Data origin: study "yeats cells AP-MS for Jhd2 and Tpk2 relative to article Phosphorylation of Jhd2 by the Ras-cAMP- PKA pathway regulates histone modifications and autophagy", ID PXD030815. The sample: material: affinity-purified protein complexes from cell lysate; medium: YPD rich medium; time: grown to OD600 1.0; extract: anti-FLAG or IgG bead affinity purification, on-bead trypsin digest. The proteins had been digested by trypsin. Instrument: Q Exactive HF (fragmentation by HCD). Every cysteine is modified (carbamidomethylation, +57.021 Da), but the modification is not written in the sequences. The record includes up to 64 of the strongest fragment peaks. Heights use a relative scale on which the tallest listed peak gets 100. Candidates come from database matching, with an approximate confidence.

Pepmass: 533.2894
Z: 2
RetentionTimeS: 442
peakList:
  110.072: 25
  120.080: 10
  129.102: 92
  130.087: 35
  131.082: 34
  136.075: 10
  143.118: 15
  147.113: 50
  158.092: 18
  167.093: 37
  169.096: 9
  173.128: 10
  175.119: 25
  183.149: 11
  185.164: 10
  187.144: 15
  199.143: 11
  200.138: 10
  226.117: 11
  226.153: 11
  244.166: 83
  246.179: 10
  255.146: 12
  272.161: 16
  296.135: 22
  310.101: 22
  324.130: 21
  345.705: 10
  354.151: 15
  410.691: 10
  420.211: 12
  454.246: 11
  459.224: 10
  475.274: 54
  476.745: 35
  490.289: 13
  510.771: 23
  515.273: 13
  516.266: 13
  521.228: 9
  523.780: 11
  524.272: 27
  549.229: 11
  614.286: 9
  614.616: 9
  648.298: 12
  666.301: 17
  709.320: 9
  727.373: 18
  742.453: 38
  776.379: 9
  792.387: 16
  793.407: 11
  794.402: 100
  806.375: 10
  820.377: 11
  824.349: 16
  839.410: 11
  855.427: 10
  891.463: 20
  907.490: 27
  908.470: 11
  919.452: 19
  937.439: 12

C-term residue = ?
That is lysine (K).

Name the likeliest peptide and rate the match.
LPQLSQHDK
ID confidence: confident
Could also be: nothing close

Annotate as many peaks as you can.
110.072 -> Imm-H, 129.102 -> y1-H2O, 130.087 -> y1-NH3, 147.113 -> y1, 183.149 -> a2, 476.745 -> y8 2+, 614.286 -> y5, 727.373 -> y6, 855.427 -> y7, 891.463 -> a8, 919.452 -> b8

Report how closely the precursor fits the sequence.
With a calculated m/z of 533.2880, the error comes to +2.6 ppm.

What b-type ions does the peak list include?
b8.